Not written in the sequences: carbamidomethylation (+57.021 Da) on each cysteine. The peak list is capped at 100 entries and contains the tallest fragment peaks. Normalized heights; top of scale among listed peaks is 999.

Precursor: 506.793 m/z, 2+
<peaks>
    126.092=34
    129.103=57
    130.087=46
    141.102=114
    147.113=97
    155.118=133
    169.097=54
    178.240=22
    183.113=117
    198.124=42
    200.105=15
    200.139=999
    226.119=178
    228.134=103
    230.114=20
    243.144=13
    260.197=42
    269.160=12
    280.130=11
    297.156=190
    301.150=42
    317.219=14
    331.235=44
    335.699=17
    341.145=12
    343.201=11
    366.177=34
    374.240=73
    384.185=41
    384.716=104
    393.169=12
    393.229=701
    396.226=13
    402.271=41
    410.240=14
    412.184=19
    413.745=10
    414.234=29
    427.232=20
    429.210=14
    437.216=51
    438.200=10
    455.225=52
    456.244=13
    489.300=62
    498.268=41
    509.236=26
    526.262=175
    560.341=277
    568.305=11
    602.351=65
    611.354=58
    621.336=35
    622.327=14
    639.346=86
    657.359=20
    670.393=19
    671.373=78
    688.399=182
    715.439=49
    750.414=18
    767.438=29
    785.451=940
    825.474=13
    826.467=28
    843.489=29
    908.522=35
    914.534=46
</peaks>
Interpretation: NIPQASAALK
ID confidence: high, 99%
PTMs: none
Elemental formula: C44H77N13O14
Explained intensity: 76%
Bond coverage: 8 of 9
Peak labels:
ion	m/z
a2	200.139
y8	785.451
y8(2+)	393.229
y6	560.341
internal-PQA	297.156
y7	688.399
internal-PQ	226.119
internal-PQASAA	526.262
y8-NH3(2+)	384.716
b2	228.134
y1	147.113
y7-NH3	671.373
y5	489.300
y1-H2O	129.103
internal-PQASA	455.225
y1-NH3	130.087
y3	331.235
y2	260.197
internal-PQ-CO	198.124
internal-ASAA	301.150
internal-PQAS	384.185
y4	402.271
y8-H2O	767.438
internal-ASA	230.114
y7-H2O	670.393
y7-H2O(2+)	335.699
internal-QA	200.105
internal-IPQA	410.240

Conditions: In terms of species, the sample is from Moorella thermoacetica ATCC 39073. Conditions of this sample: strain: ATCC 39073. The enzyme used for digestion was trypsin. The peptide ions were fragmented by HCD; the mass spectrometer was Orbitrap Fusion Lumos.